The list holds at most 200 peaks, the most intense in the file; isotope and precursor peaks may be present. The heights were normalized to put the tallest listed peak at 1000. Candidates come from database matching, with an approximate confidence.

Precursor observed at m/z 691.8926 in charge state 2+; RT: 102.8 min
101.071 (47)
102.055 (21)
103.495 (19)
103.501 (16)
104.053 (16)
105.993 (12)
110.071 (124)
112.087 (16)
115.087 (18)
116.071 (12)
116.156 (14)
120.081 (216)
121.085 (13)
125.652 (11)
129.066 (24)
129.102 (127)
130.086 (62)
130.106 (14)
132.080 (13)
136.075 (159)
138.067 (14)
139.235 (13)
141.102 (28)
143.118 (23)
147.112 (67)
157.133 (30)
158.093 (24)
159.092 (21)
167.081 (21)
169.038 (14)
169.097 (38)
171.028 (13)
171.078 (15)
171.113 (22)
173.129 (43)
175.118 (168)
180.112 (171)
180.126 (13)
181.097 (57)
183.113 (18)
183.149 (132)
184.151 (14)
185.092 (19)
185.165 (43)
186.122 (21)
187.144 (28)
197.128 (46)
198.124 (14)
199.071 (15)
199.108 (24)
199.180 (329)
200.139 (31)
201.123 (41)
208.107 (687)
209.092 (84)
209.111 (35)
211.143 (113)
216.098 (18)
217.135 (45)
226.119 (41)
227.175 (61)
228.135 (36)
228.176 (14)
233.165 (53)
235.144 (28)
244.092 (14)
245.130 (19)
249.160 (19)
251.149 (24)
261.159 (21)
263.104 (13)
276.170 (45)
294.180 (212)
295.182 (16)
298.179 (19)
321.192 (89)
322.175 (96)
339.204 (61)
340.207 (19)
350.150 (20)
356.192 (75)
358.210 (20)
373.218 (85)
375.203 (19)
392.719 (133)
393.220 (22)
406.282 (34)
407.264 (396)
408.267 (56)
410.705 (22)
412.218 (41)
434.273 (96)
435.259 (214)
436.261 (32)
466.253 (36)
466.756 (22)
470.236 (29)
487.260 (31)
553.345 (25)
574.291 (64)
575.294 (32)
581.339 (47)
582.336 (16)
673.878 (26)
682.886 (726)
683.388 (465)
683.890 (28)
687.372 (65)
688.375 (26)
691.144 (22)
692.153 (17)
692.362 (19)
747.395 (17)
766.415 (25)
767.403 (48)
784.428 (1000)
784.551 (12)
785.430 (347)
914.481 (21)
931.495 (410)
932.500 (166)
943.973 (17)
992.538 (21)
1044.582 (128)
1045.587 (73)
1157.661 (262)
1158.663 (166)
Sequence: QPIIFPLSNPTR, 99%
Mods: none
Elemental formula: C64H103N17O17
Theoretical neutral mass: 1381.7718 Da
Mass error: -0.8 ppm
Matched intensity: 75%
Backbone bonds with an ion: 10 of 11
Source protein: Malic enzyme (DASC09_046180, A0AAV5QQU4)
Residues: 422-433
Observed mass: 1381.771 Da
Peptide ends: one end was not made by the enzyme
Fragment assignments:
- y7, 784.428
- p-H2O 2+, 682.886
- b2-H2O, 208.107
- p-H2O 2+ M+1, 683.388
- y8, 931.495
- y7 M+1, 785.430
- int. II-CO, 199.180
- y10, 1157.661
- immonium F, 120.081
- b4-NH3, 435.259
- y1, 175.118
- y8 M+1, 932.500
- y10 M+1, 1158.663
- y7 2+, 392.719
- int. PI-CO, 183.149
- y9, 1044.582
- int. PI, 211.143
- b3-NH3, 322.175
- b4-H2O, 434.273
- b3-H2O, 321.192
- y3, 373.218
- b2-NH3, 209.092
- y3-NH3, 356.192
- y9 M+1, 1045.587
- y6, 687.372
- y5, 574.291
- b3, 339.204
- int. II, 227.175
- int. PT-H2O, 181.097
- int. IF-CO, 233.165
- y7-NH3, 767.403
- b5-H2O, 581.339
- a1, 101.071
- y2, 276.170
- int. FP-CO, 217.135
- int. LS-CO, 173.129
- int. PLSN, 412.218
- b2, 226.119
- int. LS, 201.123
- y8 2+, 466.253
- b2-H2O M+1, 209.111
- b4-NH3 M+1, 436.261
- y5 M+1, 575.294
- y4, 487.260
- y4-NH3, 470.236
- p-H2O 2+ M+2, 683.890
- y6 M+1, 688.375
- y7-H2O, 766.415
- y1-NH3, 158.093
- int. PT, 199.108
- y8 2+ M+1, 466.756
- y7 2+ M+1, 393.220
- int. PT-CO, 171.113
- int. IF, 261.159
- y8-NH3, 914.481
- int. IFP, 358.210
- int. FP, 245.130
- b3 M+1, 340.207
- int. LS-H2O, 183.113
- immonium R-NH3, 112.087
- int. PI-CO M+1, 184.151
- a2, 198.124
- int. II M+1, 228.176
- immonium F M+1, 121.085

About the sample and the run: Derived from Saccharomycopsis capsularis. Cells scraped from sporulation plates; PreOmics iST lysis, reduction, alkylation, LysC/trypsin digestion, with or without iST fractionation; C18 nanoLC (60 or 180 min) on Q Exactive, data-dependent top-12 HCD. Recorded for this sample: strain: CBS 5064; material: cells; treatment: sporulation conditions; medium: YM agar; time: 24 days at 25 °C. Cleavage enzyme: trypsin. MS instrument: Q Exactive | fragmentation: HCD.